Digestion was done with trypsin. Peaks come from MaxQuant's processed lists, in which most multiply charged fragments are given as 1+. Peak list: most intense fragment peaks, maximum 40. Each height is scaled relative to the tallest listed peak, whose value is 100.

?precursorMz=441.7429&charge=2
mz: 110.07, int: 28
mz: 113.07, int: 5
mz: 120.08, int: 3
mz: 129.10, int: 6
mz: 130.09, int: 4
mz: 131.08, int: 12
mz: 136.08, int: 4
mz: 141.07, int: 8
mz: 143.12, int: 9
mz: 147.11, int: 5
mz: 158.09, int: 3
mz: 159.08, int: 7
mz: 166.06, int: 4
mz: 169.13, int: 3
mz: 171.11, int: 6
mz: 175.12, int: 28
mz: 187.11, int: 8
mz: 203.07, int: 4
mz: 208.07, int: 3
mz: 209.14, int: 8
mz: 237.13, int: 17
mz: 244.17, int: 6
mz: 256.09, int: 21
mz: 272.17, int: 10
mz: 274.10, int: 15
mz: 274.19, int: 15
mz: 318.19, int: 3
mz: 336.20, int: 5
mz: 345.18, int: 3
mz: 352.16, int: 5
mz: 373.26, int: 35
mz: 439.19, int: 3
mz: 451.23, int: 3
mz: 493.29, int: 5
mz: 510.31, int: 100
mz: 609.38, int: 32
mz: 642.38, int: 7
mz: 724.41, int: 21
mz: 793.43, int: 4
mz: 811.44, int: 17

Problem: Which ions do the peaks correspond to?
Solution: 110.07 = imm(H); 131.08 = a2; 141.07 = b2-H2O; 158.09 = y1-NH3; 159.08 = b2; 175.12 = y1; 203.07 = SD internal; 209.14 = VH-CO internal; 237.13 = VH internal; 256.09 = b3-H2O; 274.10 = b3; 274.19 = y2; 336.20 = VHV internal; 352.16 = DVH internal; 373.26 = y3; 439.19 = SDVH internal; 451.23 = DVHV internal; 493.29 = y4-NH3; 510.31 = y4; 609.38 = y5; 724.41 = y6; 793.43 = y7-H2O; 811.44 = y7

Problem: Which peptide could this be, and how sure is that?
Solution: ASDVHVVR
Match confidence: 0.99

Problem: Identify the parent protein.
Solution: Vacuolar protein sorting-associated protein 29 (LOC118275161, A0A2H1W5V1, Spodoptera frugiperda), residues 53 to 60; the same sequence is also encoded elsewhere (other genes: 1).

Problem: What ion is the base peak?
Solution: Identity of m/z 510.31: y4 - the last 4 residues (HVVR), charge 1+.

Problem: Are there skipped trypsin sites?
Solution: Missed cleavages: none.